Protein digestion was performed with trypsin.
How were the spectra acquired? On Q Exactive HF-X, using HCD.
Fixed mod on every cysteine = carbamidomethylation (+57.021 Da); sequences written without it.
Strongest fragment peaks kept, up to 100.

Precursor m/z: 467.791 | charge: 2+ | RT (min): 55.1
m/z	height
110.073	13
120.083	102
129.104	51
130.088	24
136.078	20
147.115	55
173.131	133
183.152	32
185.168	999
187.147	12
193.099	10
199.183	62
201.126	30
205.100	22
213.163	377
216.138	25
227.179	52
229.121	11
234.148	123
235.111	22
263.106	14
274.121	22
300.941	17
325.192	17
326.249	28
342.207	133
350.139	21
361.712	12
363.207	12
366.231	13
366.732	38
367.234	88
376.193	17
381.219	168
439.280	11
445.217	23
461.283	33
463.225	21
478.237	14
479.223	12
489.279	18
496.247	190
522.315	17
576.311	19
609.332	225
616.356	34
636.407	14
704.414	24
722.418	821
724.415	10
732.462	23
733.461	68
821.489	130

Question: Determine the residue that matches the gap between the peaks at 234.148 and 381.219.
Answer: The distance between the peaks is 147.071, which fits the residue mass of phenylalanine (F), 147.068.

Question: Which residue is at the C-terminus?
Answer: Lysine, i.e. K.

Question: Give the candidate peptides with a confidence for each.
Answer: {"LVLLDFSK": "secure, 99%"}

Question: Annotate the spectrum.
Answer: 120.08 -> Imm-F, 129.10 -> y(1)-H2O, 130.09 -> y(1)-NH3, 147.12 -> y(1), 185.17 -> a(2), 199.18 -> int. LL-CO, 201.13 -> int. LD-CO, 213.16 -> b(2), 216.14 -> y(2)-H2O, 227.18 -> int. LL, 229.12 -> int. LD, 234.15 -> y(2), 235.11 -> int. FS, 263.11 -> int. DF, 326.25 -> b(3), 342.21 -> int. LLD, 350.14 -> int. DFS, 361.71 -> y(6) 2+, 363.21 -> y(3)-H2O, 376.19 -> int. LDF, 381.22 -> y(3), 463.23 -> int. LDFS, 478.24 -> y(4)-H2O, 479.22 -> y(4)-NH3, 489.28 -> int. LLDF, 496.25 -> y(4), 609.33 -> y(5), 704.41 -> y(6)-H2O, 722.42 -> y(6), 821.49 -> y(7)

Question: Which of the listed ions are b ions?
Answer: b2 and b3.